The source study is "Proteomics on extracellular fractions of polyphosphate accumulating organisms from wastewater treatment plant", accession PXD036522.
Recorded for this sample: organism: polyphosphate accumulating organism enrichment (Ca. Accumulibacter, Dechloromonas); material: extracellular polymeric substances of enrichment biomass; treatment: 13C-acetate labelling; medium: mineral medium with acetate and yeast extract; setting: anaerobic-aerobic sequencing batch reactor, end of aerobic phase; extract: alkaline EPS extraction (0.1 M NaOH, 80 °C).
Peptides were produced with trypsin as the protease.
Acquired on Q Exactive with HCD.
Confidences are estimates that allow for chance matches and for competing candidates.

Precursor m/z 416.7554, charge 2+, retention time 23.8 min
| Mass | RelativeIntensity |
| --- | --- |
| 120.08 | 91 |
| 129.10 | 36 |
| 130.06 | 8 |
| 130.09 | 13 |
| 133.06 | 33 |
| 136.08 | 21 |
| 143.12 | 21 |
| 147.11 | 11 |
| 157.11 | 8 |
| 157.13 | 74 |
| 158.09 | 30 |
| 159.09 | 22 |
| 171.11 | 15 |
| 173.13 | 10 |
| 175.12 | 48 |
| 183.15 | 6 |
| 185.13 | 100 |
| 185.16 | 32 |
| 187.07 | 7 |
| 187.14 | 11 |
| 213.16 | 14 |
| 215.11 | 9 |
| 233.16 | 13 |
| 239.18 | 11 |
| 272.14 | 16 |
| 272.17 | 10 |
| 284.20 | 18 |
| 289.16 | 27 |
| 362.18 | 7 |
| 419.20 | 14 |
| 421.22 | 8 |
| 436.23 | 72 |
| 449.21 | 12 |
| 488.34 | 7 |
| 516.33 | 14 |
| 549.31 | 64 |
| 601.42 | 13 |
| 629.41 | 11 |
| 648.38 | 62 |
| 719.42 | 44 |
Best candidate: IAVLFGGR
Match confidence: 0.99
Formula: C39H65N11O9; Theoretical neutral mass: 831.4967 Da; Mass error: -0.5 ppm; Explained intensity: 73%; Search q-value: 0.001; Order not fixed by the main ion series: none
Peak identities: 120.08: Imm-F | 143.12: int AV-CO | 157.11: y1-H2O+ | 157.13: a2+ | 158.09: y1-NH3+ | 171.11: int AV | 175.12: y1+ | 185.13: b2+ | 185.16: int VL-CO | 213.16: int VL | 215.11: y2-NH3+ | 272.14: y3-NH3+ | 284.20: b3+ | 289.16: y3+ | 419.20: y4-NH3+ | 436.23: y4+ | 549.31: y5+ | 648.38: y6+ | 719.42: y7+